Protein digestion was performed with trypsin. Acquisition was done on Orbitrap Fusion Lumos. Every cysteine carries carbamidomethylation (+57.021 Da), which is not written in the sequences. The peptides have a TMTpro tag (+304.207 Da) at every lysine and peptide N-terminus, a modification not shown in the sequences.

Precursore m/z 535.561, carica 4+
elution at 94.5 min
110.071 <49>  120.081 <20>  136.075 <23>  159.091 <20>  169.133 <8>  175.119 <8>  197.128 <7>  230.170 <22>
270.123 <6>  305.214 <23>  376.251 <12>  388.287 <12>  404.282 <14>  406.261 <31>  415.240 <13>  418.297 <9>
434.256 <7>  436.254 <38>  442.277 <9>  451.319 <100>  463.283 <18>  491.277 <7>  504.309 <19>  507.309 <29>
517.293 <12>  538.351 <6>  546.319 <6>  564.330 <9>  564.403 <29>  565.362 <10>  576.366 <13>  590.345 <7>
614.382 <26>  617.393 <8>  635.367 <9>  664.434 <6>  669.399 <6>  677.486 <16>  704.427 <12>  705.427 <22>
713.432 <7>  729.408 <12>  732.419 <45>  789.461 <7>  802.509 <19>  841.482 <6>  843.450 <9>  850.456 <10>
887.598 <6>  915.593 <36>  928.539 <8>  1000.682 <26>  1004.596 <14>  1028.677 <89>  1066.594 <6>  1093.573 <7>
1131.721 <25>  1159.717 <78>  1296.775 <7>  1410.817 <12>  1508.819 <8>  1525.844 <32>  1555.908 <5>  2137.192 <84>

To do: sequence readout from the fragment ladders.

From precursor m/z 535.561 and charge 4+, the neutral mass comes to 2138.215 Da.

Series: y; read from: C-terminus; start: water plus a proton (19.018):
y1 451.319: +432.301 = K(+304.21)
y2 614.382: +163.063 = Y
y3 729.408: +115.026 = D
y4 843.450: +114.042 = N
Gap between the last y ion and the whole peptide (MH+): 1295.77 = an unread stretch

From a start of one proton (1.007), the b ions read from the N-terminal end:
b? 802.509: +801.502 = an unread stretch
b? 915.593: +113.084 = L/I
b? 1028.677: +113.084 = L/I
b? 1159.717: +131.040 = M
b? 1296.775: +137.058 = H
b? 1410.817: +114.042 = N
b? 1525.844: +115.027 = D
MH+ minus water minus the last b ion: 595.37 = a gap that could be K(+304.21) + Y

Partial sequence: (801.502 Da)LLMHNDYK. L is written for L/I.

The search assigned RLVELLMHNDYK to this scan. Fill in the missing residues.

(+304.21)-RLVE accounts for the 801.502 gap (calc. 801.503).
Whole peptide: calculated 2138.217 Da, measured 2138.215.

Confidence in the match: high, 99%
Explained peaks:
| m/z | ion |
|---|---|
| 110.071 | immonium H |
| 136.075 | immonium Y |
| 305.214 | whole tag |
| 451.319 | y1 |
| 614.382 | y2 |
| 729.408 | y3 |
| 802.509 | b4 |
| 843.450 | y4 |
| 887.598 | a5 |
| 915.593 | b5 |
| 1000.682 | a6 |
| 1028.677 | b6 |
| 1131.721 | a7 |
| 1159.717 | b7 |
| 1296.775 | b8 |
| 1410.817 | b9 |
| 1508.819 | b10-NH3 |
| 1525.844 | b10 |
Looks chimeric with: AQIDPVLLK, 3+, precursor 535.68. Ions: b2 504.309, y2 564.403, b3 617.393, y3 677.486, b4 732.419, b6 928.539